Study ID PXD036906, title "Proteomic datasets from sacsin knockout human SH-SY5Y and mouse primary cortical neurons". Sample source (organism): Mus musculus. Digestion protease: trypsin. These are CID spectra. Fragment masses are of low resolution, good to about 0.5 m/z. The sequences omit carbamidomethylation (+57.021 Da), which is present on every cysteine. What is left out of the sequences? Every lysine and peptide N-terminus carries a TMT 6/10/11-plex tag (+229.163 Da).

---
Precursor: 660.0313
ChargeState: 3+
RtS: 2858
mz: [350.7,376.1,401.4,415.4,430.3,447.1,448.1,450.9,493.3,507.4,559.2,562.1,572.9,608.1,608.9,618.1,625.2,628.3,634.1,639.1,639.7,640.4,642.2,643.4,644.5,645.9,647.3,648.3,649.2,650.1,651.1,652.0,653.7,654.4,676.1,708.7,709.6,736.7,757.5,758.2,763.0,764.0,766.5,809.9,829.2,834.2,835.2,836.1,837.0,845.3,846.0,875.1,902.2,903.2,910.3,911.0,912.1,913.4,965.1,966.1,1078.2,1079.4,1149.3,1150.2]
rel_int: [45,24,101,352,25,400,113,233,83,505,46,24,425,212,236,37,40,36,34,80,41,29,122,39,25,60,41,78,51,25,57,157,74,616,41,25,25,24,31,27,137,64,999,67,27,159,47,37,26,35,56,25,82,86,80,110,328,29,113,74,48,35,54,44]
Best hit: KLEALMASNDSANR
Match probability: 99%
Competing matches: none
Modifications: only the fixed ones
Formula: C77[13C]8H146N22[15N]2O27S
Theoretical neutral mass: 1977.0719 Da
Error: +0.1 ppm
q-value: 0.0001
Organism: Mus musculus
Stretches of unproven order: K1-L2
Interpreted peaks:
y4: 447.1
y5: 562.1
y6: 676.1
y7: 763.0
y8: 834.2
y9: 965.1
y10: 1078.2
y11: 1149.3
y12²⁺: 639.7
b3: 829.2
b3²⁺: 415.4
b4²⁺: 450.9
b5²⁺: 507.4
b6²⁺: 572.9
b7²⁺: 608.1
b8²⁺: 652.0
b10²⁺: 766.5
b11²⁺: 809.9
b12²⁺: 845.3
b13²⁺: 902.2
a1: 559.2
y4 iso1: 448.1
y7 iso1: 764.0
y8 iso1: 835.2
y9 iso1: 966.1
y10 iso1: 1079.4
y11 iso1: 1150.2